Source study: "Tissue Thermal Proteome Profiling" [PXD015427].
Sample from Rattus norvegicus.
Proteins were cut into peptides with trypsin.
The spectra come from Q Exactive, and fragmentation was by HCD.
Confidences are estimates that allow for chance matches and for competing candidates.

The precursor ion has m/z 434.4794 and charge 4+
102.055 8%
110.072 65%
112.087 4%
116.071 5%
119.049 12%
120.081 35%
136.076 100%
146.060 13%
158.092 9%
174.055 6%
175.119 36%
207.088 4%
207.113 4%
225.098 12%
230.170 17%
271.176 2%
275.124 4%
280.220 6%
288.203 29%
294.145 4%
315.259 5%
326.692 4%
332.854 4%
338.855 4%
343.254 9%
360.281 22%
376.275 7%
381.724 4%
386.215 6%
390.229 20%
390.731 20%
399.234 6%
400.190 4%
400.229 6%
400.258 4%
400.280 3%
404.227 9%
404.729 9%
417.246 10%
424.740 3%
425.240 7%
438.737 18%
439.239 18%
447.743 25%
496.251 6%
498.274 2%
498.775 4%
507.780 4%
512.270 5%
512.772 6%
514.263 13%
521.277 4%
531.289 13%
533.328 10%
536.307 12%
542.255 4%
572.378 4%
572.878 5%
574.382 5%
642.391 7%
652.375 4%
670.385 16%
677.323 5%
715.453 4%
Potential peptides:
#1 (tmt)-IW(kyn)HHSFYNELR [probable, 90%]
PTMs: a TMT 6/10/11-plex tag on the N-terminus and oxidation to kynurenine on W2 | Molecular formula: C78[13C]4H116N21[15N]O20 | Theoretical neutral mass: 1733.8841 Da | Share of listed intensity explained: 68% | Cleavages seen: 10 of 10 | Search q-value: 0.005 | Neutral mass: 1733.888 Da
Assignments:
102.055 8% [imm(E)]
110.072 65% [imm(H)]
112.087 4% [imm(R-NH3)]
116.071 5% [unknown]
119.049 12% [unknown]
120.081 35% [imm(F)]
136.076 100% [imm(Y)]
146.060 13% [unknown]
158.092 9% [y1-NH3]
174.055 6% [unknown]
175.119 36% [y1]
207.088 4% [internal HS-H2O]
207.113 4% [unknown]
225.098 12% [internal HS]
230.170 17% [cleaved tag]
271.176 2% [y2-NH3]
275.124 4% [internal HH]
280.220 6% [unknown]
288.203 29% [y2]
294.145 4% [unknown]
315.259 5% [a1]
326.692 4% [b3-H2O++]
332.854 4% [unknown]
338.855 4% [unknown]
343.254 9% [b1]
360.281 22% [unknown]
376.275 7% [unknown]
381.724 4% [unknown]
386.215 6% [unknown]
390.229 20% [unknown]
390.731 20% [unknown]
399.234 6% [y3-H2O]
400.190 4% [unknown]
400.229 6% [unknown]
400.258 4% [unknown]
400.280 3% [unknown]
404.227 9% [b4++]
404.729 9% [unknown]
417.246 10% [y3]
424.740 3% [unknown]
425.240 7% [unknown]
438.737 18% [b5-H2O++]
439.239 18% [b5-H2O++ isotope]
447.743 25% [b5++]
496.251 6% [unknown]
498.274 2% [unknown]
498.775 4% [unknown]
507.780 4% [unknown]
512.270 5% [b6-H2O++]
512.772 6% [unknown]
514.263 13% [y4-NH3]
521.277 4% [b6++]
531.289 13% [y4]
533.328 10% [b2]
536.307 12% [unknown]
542.255 4% [unknown]
572.378 4% [unknown]
572.878 5% [unknown]
574.382 5% [unknown]
642.391 7% [a3]
652.375 4% [b3-H2O]
670.385 16% [b3]
677.323 5% [y5-NH3]
715.453 4% [unknown]